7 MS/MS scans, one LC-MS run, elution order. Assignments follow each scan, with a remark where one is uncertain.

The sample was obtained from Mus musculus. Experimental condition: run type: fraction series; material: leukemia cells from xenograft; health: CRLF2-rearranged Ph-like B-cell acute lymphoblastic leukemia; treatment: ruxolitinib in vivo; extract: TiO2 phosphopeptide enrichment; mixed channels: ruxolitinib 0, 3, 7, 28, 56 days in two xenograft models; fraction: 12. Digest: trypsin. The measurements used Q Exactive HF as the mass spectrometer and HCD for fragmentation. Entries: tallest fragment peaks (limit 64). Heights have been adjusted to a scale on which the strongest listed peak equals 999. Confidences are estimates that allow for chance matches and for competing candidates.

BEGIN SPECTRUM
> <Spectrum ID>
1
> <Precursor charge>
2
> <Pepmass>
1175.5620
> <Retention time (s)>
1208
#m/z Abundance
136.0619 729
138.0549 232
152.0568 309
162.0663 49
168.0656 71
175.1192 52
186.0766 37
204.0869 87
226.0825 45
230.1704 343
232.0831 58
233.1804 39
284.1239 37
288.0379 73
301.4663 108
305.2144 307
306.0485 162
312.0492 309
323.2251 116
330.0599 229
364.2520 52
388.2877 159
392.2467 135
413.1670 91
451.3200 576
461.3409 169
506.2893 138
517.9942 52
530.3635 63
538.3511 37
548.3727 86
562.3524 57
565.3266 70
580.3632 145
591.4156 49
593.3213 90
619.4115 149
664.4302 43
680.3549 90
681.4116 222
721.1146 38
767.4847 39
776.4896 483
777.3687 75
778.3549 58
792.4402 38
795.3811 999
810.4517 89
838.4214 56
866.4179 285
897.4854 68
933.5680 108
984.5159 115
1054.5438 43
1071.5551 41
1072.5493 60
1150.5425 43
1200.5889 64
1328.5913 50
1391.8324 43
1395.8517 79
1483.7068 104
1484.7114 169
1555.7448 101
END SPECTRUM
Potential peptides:
- [+304.2071]-SNSSDAPGEESSSETEK[+304.2071] as its M+1 isotope	99%
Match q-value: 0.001
Source protein: Nucleolar RNA helicase 2 (Ddx21, Q9JIK5)
Assigned peaks: y1 +K[+304.2071] at 451.32, y2 +E at 580.36, y3 +T at 681.41, y4 +E at 810.45, y5 +S at 897.49, y6 +S at 984.52, y7 +S at 1071.56, y8 +E at 1200.59, y11 +PGE at 1483.71, b1 +[+304.2071]-S at 392.25, b2 +N at 506.29, b3 +S at 593.32, b4 +S at 680.35, b5 +D at 795.38, b6 +A at 866.42, y2-H2O at 562.35, y4-H2O at 792.44, b5-H2O at 777.37, b5-NH3 at 778.35, a1 at 364.25, a3 at 565.33, a6 at 838.42, int DAP at 284.12, int PGEE at 413.17, cleaved tag at 305.21, y7 M+1 at 1072.55, y11 M+1 at 1484.71

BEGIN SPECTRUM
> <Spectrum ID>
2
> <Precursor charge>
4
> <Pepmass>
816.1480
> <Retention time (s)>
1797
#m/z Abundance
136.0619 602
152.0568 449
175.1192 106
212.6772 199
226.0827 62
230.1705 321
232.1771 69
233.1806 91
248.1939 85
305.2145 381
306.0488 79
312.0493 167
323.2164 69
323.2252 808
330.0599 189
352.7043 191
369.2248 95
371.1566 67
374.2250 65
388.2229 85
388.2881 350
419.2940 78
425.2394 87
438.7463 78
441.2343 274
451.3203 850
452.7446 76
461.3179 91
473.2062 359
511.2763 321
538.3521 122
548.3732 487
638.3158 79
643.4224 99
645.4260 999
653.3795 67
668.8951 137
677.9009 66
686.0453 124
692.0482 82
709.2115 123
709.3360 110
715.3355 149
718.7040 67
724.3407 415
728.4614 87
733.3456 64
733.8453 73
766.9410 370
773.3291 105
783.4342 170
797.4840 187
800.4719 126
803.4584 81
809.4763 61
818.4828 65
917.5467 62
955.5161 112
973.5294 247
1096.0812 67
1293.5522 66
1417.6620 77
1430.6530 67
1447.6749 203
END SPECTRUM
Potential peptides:
- [+304.2071]-RSSS[+79.9663]AENQEGDPGTDK[+304.2071]ST[+79.9663]PPK[+304.2071] as its M+1 isotope	25%
- [+304.2071]-RSS[+79.9663]SAENQEGDPGTDK[+304.2071]ST[+79.9663]PPK[+304.2071] as its M+1 isotope	25%
- [+304.2071]-RS[+79.9663]SSAENQEGDPGTDK[+304.2071]ST[+79.9663]PPK[+304.2071] as its M+1 isotope	20%
- [+304.2071]-RSSS[+79.9663]AENQEGDPGT[+79.9663]DK[+304.2071]STPPK[+304.2071] as its M+1 isotope	5%
- something else	25%
The site of the modification is ambiguous.
Assigned peaks (best match): y1 +K[+304.2071] at 451.32, y2 +P at 548.37, y3 +P at 645.43, y3++ at 323.22, b1 +[+304.2071]-R at 461.32, b11++ at 773.33, y4-H3PO4 at 728.46, y10-H3PO4++ at 809.48, b4-H3PO4++ at 352.70, b5-H3PO4++ at 388.22, b6-H3PO4++ at 452.74, b9-H3PO4++ at 638.32, b11-H3PO4 at 1447.67, b11-H3PO4++ at 724.34, int DPGT at 371.16, int PGTDK[+304.2071] at 803.46, cleaved tag at 305.21

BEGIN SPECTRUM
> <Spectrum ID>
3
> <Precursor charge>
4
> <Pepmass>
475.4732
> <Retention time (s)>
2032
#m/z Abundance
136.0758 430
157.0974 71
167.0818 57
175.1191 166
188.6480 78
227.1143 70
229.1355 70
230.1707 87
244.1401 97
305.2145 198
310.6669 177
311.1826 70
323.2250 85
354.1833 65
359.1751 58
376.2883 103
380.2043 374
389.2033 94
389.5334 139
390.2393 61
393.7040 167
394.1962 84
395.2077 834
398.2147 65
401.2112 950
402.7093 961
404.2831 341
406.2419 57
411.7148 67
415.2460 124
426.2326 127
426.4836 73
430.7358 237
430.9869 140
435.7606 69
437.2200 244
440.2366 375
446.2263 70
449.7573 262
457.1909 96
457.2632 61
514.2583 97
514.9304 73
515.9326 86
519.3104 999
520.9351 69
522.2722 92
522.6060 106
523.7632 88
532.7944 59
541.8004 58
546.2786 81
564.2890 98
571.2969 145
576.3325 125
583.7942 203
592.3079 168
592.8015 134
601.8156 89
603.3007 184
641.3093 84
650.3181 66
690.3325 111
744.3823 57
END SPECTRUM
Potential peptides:
- [+304.2071]-VDGPRS[+79.9663]PSYGRS[+79.9663]R as its M+1 isotope	65%
- something else	35%
Assigned peaks: y1 +R at 175.12, b1 +[+304.2071]-V at 404.28, b2 +D at 519.31, b3 +G at 576.33, b5++ +PR at 415.25, y2-H3PO4 at 244.14, y4-H3PO4 at 457.26, y4-H3PO4++ at 229.14, y5-H3PO4++ at 310.67, y6-H3PO4++ at 354.18, y7-H3PO4++ at 402.71, b5-H2O++ at 406.24, b6-H3PO4++ at 449.76, b8-H3PO4++ at 541.80, a1 at 376.29, int GPR at 311.18, immonium Y at 136.08, cleaved tag at 305.21

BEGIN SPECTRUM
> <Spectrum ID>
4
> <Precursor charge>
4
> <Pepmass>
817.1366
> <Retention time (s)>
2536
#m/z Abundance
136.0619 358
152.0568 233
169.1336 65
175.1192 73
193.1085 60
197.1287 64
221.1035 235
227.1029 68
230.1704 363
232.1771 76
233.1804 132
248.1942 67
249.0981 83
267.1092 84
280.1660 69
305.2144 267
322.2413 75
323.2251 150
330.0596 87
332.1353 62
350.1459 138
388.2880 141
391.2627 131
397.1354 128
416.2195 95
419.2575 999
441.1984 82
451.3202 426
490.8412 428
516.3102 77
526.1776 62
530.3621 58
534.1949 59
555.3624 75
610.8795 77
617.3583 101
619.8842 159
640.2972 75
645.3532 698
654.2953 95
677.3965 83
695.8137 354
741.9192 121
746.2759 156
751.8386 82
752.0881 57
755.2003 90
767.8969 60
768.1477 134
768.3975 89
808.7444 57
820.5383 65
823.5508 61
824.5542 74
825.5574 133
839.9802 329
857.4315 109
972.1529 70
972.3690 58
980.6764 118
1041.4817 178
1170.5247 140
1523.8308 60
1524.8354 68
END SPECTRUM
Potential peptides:
- [+304.2071]-NPEPDS[+79.9663]DEHT[+79.9663]PVEDEEPK[+304.2071]K[+304.2071] as its M+1 isotope	99%
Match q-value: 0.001
Source protein: NF-kappa-B-activating protein (Nkap, Q9D0F4)
Assigned peaks: y1 +K[+304.2071] at 451.32, y3 +PK[+304.2071] at 980.68, y3++ at 490.84, y4++ +E at 555.36, y5++ +E at 619.88, y6++ +D at 677.40, y7++ +E at 741.92, y9++ +PV at 839.98, b1 +[+304.2071]-N at 419.26, b2 +P at 516.31, b3 +E at 645.35, b5 +PD at 857.43, y5-H2O++ at 610.88, b7-H3PO4 at 1041.48, b8-H3PO4 at 1170.52, b9-H3PO4++ at 654.30, a1 at 391.26, a3 at 617.36, int PV-CO at 169.13, int PV at 197.13, int PE at 227.10, int EH-H2O at 249.10, int EH at 267.11, int PVED at 441.20, int PK[+304.2071] at 530.36, cleaved tag at 305.21

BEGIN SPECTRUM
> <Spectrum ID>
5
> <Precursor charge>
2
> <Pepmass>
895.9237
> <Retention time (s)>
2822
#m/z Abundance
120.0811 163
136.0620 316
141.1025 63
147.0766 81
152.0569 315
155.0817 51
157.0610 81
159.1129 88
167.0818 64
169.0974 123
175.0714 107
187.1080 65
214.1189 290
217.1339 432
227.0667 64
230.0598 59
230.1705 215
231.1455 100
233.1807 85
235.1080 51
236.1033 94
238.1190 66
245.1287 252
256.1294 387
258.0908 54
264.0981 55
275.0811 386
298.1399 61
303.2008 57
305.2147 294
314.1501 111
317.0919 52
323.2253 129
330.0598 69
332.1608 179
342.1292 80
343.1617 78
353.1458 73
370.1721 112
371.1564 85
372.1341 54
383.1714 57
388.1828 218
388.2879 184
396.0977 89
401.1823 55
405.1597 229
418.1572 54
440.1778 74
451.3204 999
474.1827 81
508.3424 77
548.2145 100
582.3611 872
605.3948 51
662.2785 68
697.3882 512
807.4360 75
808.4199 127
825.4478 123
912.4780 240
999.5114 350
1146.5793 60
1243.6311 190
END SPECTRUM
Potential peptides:
- SSVNC[+57.0215]PFSSQDMK[+304.2071]	99%
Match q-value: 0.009
Source protein: ATP-dependent RNA helicase A (Dhx9, O70133)
Assigned peaks: y1 +K[+304.2071] at 451.32, y2 +M at 582.36, y3 +D at 697.39, y4 +Q at 825.45, y5 +S at 912.48, y6 +S at 999.51, y7 +F at 1146.58, y8 +P at 1243.63, b2 +SS at 175.07, b4 +VN at 388.18, b5 +C[+57.0215] at 548.21, y4-H2O at 807.44, y4-NH3 at 808.42, b2-H2O at 157.06, b3-H2O at 256.13, b4-H2O at 370.17, b4-NH3 at 371.16, a2 at 147.08, int SV-CO at 159.11, int SV-H2O at 169.10, int SV at 187.11, int VN at 214.12, int PF-CO at 217.13, int FS at 235.11, int PF at 245.13, int C[+57.0215]P at 258.09, int NC[+57.0215] at 275.08, int PFS-H2O at 314.15, int PFS at 332.16, int NC[+57.0215]P at 372.13, int C[+57.0215]PF at 405.16, int SSQD at 418.16, int PFSSQD at 662.28, immonium F at 120.08, cleaved tag at 305.21

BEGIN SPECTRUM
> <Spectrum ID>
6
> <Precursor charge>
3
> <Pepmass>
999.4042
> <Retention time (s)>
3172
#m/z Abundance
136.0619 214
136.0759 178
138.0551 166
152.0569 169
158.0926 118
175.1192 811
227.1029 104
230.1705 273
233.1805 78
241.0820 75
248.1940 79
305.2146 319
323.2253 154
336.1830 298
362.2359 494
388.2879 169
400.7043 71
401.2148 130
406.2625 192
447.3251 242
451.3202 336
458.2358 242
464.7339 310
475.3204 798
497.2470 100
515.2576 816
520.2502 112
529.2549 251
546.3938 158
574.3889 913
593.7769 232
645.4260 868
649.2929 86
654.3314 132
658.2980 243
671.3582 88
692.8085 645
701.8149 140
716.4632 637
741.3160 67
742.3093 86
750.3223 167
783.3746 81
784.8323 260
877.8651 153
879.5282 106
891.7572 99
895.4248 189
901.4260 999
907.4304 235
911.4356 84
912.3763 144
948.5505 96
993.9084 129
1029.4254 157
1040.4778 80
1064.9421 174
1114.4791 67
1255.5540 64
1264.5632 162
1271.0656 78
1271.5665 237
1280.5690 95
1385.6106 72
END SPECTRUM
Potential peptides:
- [+304.2071]-GLVAAYS[+79.9663]GES[+79.9663]DS[+79.9663]EEEQERGGPER	95%
Source protein: RNA-binding protein 10 (Rbm10, Q99KG3)
Assigned peaks: y1 +R at 175.12, y3 +PE at 401.21, y4 +G at 458.24, y5 +G at 515.26, y6 +R at 671.36, y6++ at 336.18, y7++ +E at 400.70, y8++ +Q at 464.73, y9++ +E at 529.25, y10++ +E at 593.78, y11++ +E at 658.30, b1 +[+304.2071]-G at 362.24, b2 +L at 475.32, b3 +V at 574.39, b4 +A at 645.43, b5 +A at 716.46, b6 +Y at 879.53, y1-NH3 at 158.09, y5-H2O at 497.25, y6-NH3 at 654.33, y7-NH3 at 783.37, y8-NH3 at 911.44, y9-NH3 at 1040.48, y9-H2O++ at 520.25, y11-H2O++ at 649.29, y12-H3PO4++ at 692.81, y13-H3PO4++ at 750.32, b7-H3PO4 at 948.55, a2 at 447.33, a3 at 546.39, int PE at 227.10, immonium Y at 136.08, cleaved tag at 305.21

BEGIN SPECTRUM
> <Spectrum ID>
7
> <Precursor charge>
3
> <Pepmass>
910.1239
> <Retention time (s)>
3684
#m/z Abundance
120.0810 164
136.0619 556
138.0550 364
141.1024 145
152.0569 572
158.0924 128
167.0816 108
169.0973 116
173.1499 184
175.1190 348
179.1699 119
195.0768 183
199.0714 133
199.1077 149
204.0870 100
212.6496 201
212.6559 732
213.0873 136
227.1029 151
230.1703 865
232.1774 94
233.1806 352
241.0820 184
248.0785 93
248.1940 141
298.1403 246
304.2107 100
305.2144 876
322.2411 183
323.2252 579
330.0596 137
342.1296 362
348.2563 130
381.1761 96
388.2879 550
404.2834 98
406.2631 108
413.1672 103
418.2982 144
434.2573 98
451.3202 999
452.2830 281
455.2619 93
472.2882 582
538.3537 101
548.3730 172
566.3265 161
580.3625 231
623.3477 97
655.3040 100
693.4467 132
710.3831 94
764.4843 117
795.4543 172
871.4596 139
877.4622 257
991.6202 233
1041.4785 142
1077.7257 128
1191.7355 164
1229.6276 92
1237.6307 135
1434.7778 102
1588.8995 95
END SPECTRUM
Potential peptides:
- [+304.2071]-FNGSSEDAS[+79.9663]QETVSK[+304.2071]PSLR as its M+1 isotope	90%
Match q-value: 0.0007
Source protein: DNA replication licensing factor MCM6 (Mcm6, P97311)
Assigned peaks: y1 +R at 175.12, y4 +PSL at 472.29, y6 +SK[+304.2071] at 991.62, y8 +TV at 1191.74, b1 +[+304.2071]-F at 452.28, b2 +N at 566.33, b3 +G at 623.35, b4 +S at 710.38, b7 +SED at 1041.48, y1-NH3 at 158.09, y4-NH3 at 455.26, y12-H3PO4 at 1588.90, immonium F at 120.08, cleaved tag at 305.21